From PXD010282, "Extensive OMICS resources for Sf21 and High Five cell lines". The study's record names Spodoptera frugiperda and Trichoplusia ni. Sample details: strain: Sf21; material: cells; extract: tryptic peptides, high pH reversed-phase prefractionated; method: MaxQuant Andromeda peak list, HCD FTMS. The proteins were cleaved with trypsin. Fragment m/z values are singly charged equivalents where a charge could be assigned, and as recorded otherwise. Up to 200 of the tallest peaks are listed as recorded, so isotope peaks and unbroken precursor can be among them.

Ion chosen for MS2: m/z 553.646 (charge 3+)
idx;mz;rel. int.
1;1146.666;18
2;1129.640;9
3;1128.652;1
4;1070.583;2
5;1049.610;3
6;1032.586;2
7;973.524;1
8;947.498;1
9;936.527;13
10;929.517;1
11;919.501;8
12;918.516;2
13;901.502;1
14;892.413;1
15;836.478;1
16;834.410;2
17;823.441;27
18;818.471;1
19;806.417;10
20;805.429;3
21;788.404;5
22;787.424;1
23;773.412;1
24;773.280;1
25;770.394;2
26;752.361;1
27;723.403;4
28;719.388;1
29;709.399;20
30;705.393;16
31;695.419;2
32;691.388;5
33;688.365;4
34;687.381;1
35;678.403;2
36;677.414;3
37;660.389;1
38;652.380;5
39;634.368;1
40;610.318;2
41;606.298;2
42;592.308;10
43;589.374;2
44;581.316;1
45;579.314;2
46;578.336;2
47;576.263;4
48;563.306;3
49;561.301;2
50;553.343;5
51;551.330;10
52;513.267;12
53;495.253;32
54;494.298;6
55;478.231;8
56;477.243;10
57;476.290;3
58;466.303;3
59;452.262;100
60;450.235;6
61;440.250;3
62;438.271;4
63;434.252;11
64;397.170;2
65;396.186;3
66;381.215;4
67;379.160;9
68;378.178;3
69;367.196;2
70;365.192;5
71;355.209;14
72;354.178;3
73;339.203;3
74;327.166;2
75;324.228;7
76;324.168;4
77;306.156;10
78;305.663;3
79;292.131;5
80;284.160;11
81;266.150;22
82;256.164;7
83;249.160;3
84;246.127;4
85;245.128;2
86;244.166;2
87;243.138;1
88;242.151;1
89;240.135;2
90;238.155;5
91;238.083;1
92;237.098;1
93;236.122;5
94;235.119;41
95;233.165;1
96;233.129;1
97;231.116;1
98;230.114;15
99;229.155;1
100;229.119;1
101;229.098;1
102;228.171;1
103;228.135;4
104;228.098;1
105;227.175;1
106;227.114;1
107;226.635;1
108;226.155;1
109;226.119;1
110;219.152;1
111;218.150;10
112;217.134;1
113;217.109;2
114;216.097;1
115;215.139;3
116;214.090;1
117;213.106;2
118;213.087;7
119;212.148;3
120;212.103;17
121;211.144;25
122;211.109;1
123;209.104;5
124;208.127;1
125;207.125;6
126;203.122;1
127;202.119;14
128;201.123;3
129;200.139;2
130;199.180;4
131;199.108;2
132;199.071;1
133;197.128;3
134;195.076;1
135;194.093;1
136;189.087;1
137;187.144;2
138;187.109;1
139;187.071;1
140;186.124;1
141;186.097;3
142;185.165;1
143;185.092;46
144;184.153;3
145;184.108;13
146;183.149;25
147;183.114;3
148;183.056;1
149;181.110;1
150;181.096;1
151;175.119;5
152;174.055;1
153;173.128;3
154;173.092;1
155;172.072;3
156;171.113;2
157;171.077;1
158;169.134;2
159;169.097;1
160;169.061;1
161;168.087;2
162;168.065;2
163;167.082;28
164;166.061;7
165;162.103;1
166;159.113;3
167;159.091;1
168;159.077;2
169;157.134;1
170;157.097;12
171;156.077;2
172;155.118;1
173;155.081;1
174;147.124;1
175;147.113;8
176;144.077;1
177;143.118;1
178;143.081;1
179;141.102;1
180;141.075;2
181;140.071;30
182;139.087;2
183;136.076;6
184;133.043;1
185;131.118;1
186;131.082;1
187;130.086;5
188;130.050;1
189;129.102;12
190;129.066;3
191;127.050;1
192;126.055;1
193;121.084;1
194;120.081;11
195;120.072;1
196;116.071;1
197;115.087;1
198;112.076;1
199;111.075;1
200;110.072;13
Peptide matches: {"QTPSVPLLNGTVPHAK": 0.99}
Modifications: none
Calculated monoisotopic mass: 1657.9152 Da
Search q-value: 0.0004
Taxon: Spodoptera frugiperda
Precursor neutral mass: 1657.916 Da
Order taken from the database: Q1-T2, S4-V5
Peak annotations:
  147.113 y1
  218.150 y2
  355.209 y3
  452.262 y4
  226.635 y4++
  551.330 y5
  652.380 y6
  709.399 y7
  823.441 y8
  936.527 y9
  1049.610 y10
  1146.666 y11
  230.114 b2
  327.166 b3
  513.267 b5
  610.318 b6
  723.403 b7
  129.102 y1-H2O
  130.086 y1-NH3
  200.139 y2-H2O
  201.123 y2-NH3
  434.252 y4-H2O
  634.368 y6-H2O
  691.388 y7-H2O
  805.429 y8-H2O
  806.417 y8-NH3
  918.516 y9-H2O
  919.501 y9-NH3
  1032.586 y10-NH3
  1128.652 y11-H2O
  1129.640 y11-NH3
  212.103 b2-H2O
  213.087 b2-NH3
  396.186 b4-H2O
  397.170 b4-NH3
  495.253 b5-H2O
  592.308 b6-H2O
  705.393 b7-H2O
  818.471 b8-H2O
  202.119 a2
  131.082 internal-GT-CO
  144.077 internal-NG-CO
  157.097 internal-PS-CO
  159.077 internal-GT
  159.113 internal-SV-CO
  167.082 internal-PS-H2O
  169.097 internal-SV-H2O
  169.134 internal-VP-CO
  171.113 internal-TP-CO
  172.072 internal-NG
  181.096 internal-TP-H2O
  181.110 internal-HA-CO
  183.149 internal-PL-CO
  185.092 internal-PS
  187.109 internal-SV
  197.128 internal-VP
  199.108 internal-TP
  199.180 internal-LL-CO
  207.125 internal-PH-CO
  209.104 internal-HA
  211.144 internal-PL
  227.175 internal-LL
  228.135 internal-LN
  235.119 internal-PH
  266.150 internal-PSV-H2O
  284.160 internal-PSV
  306.156 internal-PHA
  324.228 internal-PLL
  381.215 internal-PSVP
  438.271 internal-PLLN
  494.298 internal-PSVPL
  110.072 Imm-H
  111.075 Imm-H 13C
  168.087 internal-PS-H2O 13C
  184.153 internal-PL-CO 13C
  186.097 internal-PS 13C
  203.122 a2 13C
  208.127 internal-PH-CO 13C
  212.148 internal-PL 13C
  213.106 b2-H2O 13C
  214.090 b2-NH3 13C
  219.152 y2 13C
  231.116 b2 13C
  236.122 internal-PH 13C